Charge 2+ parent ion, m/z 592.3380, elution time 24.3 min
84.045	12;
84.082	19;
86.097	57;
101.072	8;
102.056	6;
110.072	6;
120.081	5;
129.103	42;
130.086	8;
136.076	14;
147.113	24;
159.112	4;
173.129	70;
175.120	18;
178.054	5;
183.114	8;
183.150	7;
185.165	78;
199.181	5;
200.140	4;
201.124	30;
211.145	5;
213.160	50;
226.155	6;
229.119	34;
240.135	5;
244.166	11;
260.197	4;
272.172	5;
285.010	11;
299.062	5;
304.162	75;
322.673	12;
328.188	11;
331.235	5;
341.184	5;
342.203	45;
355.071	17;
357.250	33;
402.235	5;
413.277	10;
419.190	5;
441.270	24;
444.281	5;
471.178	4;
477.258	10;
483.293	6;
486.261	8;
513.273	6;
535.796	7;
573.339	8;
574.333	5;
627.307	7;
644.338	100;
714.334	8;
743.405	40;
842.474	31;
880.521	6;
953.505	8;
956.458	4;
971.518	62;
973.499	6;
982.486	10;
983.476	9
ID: LVEVVPKDER
Estimated confidence: almost certain, 99%
Mods: none; Theoretical neutral mass: 1182.6608 Da; Matched intensity: 67%; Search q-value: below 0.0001; Observed mass: 1182.661 Da; Stretches of unproven order: P6-K7
Interpreted peaks:
84.045	12 immonium E-H2O;
84.082	19 immonium K-NH3;
86.097	57 immonium L/I;
101.072	8 ?;
102.056	6 immonium E;
110.072	6 ?;
120.081	5 ?;
129.103	42 ?;
130.086	8 ?;
136.076	14 ?;
147.113	24 ?;
159.112	4 ?;
173.129	70 ?;
175.120	18 y1;
178.054	5 ?;
183.114	8 ?;
183.150	7 ?;
185.165	78 a2;
199.181	5 ?;
200.140	4 ?;
201.124	30 VE-CO internal;
211.145	5 ?;
213.160	50 b2;
226.155	6 PK internal;
229.119	34 VE internal;
240.135	5 ?;
244.166	11 ?;
260.197	4 ?;
272.172	5 ?;
285.010	11 ?;
299.062	5 ?;
304.162	75 y2;
322.673	12 y5 2+;
328.188	11 VEV internal;
331.235	5 ?;
341.184	5 PKD internal;
342.203	45 b3;
355.071	17 ?;
357.250	33 ?;
402.235	5 ?;
413.277	10 a4;
419.190	5 y3;
441.270	24 b4;
444.281	5 ?;
471.178	4 ?;
477.258	10 y8-H2O 2+;
483.293	6 ?;
486.261	8 y8 2+;
513.273	6 ?;
535.796	7 y9 2+;
573.339	8 ?;
574.333	5 ?;
627.307	7 y5-NH3;
644.338	100 y5;
714.334	8 ?;
743.405	40 y6;
842.474	31 y7;
880.521	6 b8;
953.505	8 y8-H2O;
956.458	4 ?;
971.518	62 y8;
973.499	6 ?;
982.486	10 ?;
983.476	9 ?

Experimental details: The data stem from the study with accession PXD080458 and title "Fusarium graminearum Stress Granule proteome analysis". Species sampled: Fusarium graminearum. Digestion: trypsin. Instrument for these spectra: Q Exactive.